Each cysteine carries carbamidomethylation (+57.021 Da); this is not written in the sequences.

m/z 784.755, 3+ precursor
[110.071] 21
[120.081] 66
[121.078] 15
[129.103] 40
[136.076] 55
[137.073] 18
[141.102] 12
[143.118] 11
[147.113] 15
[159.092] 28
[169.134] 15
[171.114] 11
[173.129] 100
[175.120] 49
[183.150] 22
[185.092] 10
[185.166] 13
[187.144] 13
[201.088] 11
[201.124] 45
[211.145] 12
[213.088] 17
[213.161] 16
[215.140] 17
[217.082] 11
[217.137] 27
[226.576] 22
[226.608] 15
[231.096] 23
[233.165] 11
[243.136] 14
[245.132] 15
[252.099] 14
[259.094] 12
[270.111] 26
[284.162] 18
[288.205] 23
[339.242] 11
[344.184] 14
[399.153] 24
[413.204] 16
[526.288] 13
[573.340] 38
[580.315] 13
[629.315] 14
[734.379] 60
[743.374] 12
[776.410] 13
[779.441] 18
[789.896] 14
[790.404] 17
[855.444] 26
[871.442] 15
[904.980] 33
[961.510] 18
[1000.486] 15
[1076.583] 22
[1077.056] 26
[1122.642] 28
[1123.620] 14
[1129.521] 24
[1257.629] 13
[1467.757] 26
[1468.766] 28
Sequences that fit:
* SLTELVLEPLKEEQYYEIR: 99%
Modifications: none
Theoretical neutral mass: 2351.2260 Da
Intensity explained: 57%
Precursor neutral mass: 2351.243 Da
Order taken from the database: S1-L2, T3-E4, L7-E8, P9-L10, Y16-E17
Marked peaks: 175.120: y1 | 288.205: y2 | 580.315: y4 | 743.374: y5 | 871.442: y6 | 1000.486: y7 | 1129.521: y8 | 1257.629: y9 | 629.315: y9(2+) | 1467.757: y11 | 734.379: y11(2+) | 855.444: y13(2+) | 904.980: y14(2+) | 961.510: y15(2+) | 1076.583: y17(2+) | 201.124: b2 | 789.896: y12-H2O(2+) | 790.404: y12-NH3(2+) | 284.162: b3-H2O | 413.204: b4-H2O | 526.288: b5-H2O | 173.129: a2 | 183.150: internal PL-CO | 185.166: internal LV-CO | 187.144: internal LT-CO | 211.145: internal PL | 213.161: internal LV | 215.140: internal LT | 243.136: internal EL | 259.094: internal EE | 339.242: internal PLK | 344.184: internal LTE | 136.076: immonium Y | 1468.766: y11 iso1

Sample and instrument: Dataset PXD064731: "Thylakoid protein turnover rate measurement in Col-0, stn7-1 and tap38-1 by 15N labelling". Organism of origin: Arabidopsis thaliana. Thylakoid proteins reduced (TCEP), alkylated (iodoacetamide), trypsin in-solution digest, C18 desalting; nano-LC (Ultimate 3000, PepMap C18) on Orbitrap Exploris 240 with a long acetonitrile gradient; 15N metabolic labelling for turnover. Experimental condition: strain: Col-0; genotype: wild type; treatment: 15N metabolic labelling. Digestion was done with trypsin. Acquisition: HCD on Orbitrap Exploris 240.